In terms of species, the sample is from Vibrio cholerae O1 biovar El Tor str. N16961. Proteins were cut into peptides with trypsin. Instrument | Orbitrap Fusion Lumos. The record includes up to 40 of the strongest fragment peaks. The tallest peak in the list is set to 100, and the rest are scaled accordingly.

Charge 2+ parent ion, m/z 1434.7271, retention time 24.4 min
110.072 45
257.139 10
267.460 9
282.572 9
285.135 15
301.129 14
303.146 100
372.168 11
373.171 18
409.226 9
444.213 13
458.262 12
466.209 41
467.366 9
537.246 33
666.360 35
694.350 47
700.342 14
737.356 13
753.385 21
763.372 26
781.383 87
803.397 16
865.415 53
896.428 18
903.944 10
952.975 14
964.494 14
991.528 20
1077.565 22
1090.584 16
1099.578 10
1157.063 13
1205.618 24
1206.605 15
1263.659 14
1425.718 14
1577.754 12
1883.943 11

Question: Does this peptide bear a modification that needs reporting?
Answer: No, there is none to report.

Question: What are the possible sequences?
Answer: LGSDIAHSPIVDSANQWLVGATVAYHF
Reliability: fairly high, 90%

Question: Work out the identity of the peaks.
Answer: [(303.146, "y_2"), (781.383, "b_8"), (865.415, "y_8"), (694.350, "b_7"), (110.072, "imm(H)"), (466.209, "y_3"), (666.360, "a_7"), (537.246, "y_4"), (763.372, "b_8-H2O"), (1205.618, "b_12"), (1077.565, "y_10"), (753.385, "y_13^2+"), (991.528, "b_10"), (896.428, "b_17^2+"), (373.171, "b_4"), (803.397, "b_16^2+"), (1090.584, "b_11"), (285.135, "y_2-H2O"), (1263.659, "y_11"), (964.494, "y_9"), (1425.718, "precursor-H2O^2+"), (301.129, "internal YH"), (952.975, "b_18^2+"), (737.356, "y_6"), (372.168, "internal AYH")]

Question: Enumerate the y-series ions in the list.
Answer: y2, y3, y4, y6, y8, y9, y10, y11 and y13.

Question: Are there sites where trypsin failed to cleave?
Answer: No site was missed.

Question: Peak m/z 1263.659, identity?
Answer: What appears at m/z 1263.659 is y_11, namely the last 11 residues (WLVGATVAYHF), charge 1+.

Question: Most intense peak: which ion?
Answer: mz=303.146; ion=y_2; description=the last 2 residues (HF), charge 1+